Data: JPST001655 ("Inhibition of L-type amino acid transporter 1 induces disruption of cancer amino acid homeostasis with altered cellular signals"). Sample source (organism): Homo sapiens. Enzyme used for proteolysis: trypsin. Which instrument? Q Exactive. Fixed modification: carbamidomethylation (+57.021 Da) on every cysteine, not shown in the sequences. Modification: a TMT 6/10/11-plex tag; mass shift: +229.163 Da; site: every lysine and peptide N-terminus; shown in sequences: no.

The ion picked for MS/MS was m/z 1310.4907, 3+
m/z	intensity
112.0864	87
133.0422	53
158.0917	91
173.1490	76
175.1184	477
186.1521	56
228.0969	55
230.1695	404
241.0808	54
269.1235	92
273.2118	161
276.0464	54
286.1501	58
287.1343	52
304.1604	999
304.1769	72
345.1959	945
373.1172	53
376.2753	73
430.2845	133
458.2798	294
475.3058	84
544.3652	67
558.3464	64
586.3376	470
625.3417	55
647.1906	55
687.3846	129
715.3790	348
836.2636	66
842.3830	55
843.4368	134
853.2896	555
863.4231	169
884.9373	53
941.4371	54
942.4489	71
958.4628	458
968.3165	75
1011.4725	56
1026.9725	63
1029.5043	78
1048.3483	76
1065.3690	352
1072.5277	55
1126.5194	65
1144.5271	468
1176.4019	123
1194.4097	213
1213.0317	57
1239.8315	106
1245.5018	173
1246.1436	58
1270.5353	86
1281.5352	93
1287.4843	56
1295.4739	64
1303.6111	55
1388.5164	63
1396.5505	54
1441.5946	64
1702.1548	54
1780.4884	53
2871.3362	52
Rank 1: DLQEQDADAGS[Phospho]ERGLS[Phospho]GEEEDDEPDCCNDER
Confidence in the match: 99%
Mods: phosphorylation on S11 and phosphorylation on S16; Precursor mass error: +2.6 ppm; Share of listed intensity explained: 75%; Bond coverage: 14 of 30; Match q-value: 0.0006; Protein's organism: Homo sapiens; Order not fixed by the main ion series: A9-D22, C26-D29
Matched peaks:
mz,ion
304.1604,y2
345.1959,b1
853.2896,y6
175.1184,y1
586.3376,b3
1144.5271,b8
958.4628,b6
230.1695,cleaved tag
1065.3690,y8
715.3790,b4
458.2798,b2
1194.4097,y9
843.4368,b5
430.2845,a2
687.3846,a4
1176.4019,y9-H2O
158.0917,y1-NH3
112.0864,immonium R-NH3
1029.5043,b7
1048.3483,y8-NH3
968.3165,y7
836.2636,y6-NH3
1126.5194,b8-H2O
558.3464,a3
286.1501,y2-H2O
647.1906,PDCCN internal
842.3830,b14-H3PO4++
941.4371,b6-NH3
373.1172,PDC internal
133.0422,immonium C(cam)
287.1343,y2-NH3